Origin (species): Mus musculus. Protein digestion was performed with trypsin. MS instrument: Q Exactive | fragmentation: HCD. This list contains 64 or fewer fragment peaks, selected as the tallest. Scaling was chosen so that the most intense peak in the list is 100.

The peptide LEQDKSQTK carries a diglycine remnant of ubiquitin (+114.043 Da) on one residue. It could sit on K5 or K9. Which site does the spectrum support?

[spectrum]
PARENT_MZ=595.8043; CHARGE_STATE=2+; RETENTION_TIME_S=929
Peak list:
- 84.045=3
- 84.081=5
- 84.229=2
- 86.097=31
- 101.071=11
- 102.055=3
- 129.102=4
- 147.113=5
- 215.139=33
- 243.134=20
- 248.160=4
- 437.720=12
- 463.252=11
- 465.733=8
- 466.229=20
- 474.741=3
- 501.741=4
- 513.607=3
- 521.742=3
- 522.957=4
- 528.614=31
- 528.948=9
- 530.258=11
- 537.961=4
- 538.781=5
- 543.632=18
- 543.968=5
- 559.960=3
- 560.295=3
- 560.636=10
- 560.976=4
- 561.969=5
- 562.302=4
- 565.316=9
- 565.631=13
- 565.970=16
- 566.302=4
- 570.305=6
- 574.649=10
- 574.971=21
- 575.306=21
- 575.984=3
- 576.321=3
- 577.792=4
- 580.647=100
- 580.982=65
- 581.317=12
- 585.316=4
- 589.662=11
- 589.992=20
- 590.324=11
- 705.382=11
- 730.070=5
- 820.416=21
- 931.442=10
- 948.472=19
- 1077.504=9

Site: K5. Peptide: LEQDK[+114.0429]SQTK. Take y1 at 147.113, y2 at 248.160 and y4 at 463.252: this evidence fits K5 and not K9.

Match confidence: 99%
Matched peaks: 147.113 y1 | 248.160 y2 | 463.252 y4 | 705.382 y5 | 820.416 y6 | 948.472 y7 | 474.741 y7^2+ | 1077.504 y8 | 243.134 b2 | 129.102 y1-H2O | 931.442 y7-NH3 | 465.733 y7-H2O^2+ | 466.229 y7-NH3^2+ | 530.258 y8-H2O^2+ | 215.139 a2 | 84.045 imm. E-H2O | 84.081 imm. K-NH3 | 86.097 imm. L/I | 101.071 imm. Q | 102.055 imm. E